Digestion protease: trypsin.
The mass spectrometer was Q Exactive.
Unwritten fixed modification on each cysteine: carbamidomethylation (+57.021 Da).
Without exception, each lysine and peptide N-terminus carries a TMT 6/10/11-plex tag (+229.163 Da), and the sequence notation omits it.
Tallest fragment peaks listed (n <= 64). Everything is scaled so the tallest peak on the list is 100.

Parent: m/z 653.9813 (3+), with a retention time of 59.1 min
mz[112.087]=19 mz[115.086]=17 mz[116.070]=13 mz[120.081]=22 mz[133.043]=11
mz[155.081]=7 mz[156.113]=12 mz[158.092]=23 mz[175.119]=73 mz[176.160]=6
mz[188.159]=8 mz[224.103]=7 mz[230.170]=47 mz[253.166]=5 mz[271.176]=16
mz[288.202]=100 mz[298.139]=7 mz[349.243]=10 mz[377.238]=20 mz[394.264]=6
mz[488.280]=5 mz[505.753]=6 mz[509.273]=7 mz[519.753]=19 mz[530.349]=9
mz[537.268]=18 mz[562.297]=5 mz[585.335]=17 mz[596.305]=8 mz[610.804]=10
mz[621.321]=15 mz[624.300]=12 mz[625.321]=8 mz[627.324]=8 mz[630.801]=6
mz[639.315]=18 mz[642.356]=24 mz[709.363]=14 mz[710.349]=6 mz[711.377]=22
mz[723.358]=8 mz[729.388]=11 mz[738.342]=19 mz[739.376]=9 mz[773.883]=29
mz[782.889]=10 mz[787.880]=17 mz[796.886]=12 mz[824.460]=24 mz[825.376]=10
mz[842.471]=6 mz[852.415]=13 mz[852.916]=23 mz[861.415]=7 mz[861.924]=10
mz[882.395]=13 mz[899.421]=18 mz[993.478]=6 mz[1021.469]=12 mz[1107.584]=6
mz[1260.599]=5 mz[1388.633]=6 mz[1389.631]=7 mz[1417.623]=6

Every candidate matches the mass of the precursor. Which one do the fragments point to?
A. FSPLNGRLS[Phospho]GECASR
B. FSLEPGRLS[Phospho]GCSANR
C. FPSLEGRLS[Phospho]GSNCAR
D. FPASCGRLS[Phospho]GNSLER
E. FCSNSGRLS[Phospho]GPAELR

E, FCSNSGRLS[Phospho]GPAELR.

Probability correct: 0.99
Assignments: imm R-NH3 112.087; imm F 120.081; imm C(cam) 133.043; int. GP 155.081; y1-NH3 158.092; y1 175.119; cleaved tag 230.170; y2-NH3 271.176; y2 288.202; int. PAE 298.139; a1 349.243; b1 377.238; y4 488.280; a2 509.273; b7++ 519.753; b2 537.268; y5 585.335; a3 596.305; b9-H3PO4++ 610.804; precursor-H3PO4+++ 621.321; b3 624.300; b10-H3PO4++ 639.315; y6 642.356; a4 710.349; y7-H3PO4 711.377; b12-H3PO4++ 723.358; b4 738.342; b13-H3PO4++ 787.880; y8-H3PO4 824.460; b5 825.376; b6 882.395; b7-NH3 1021.469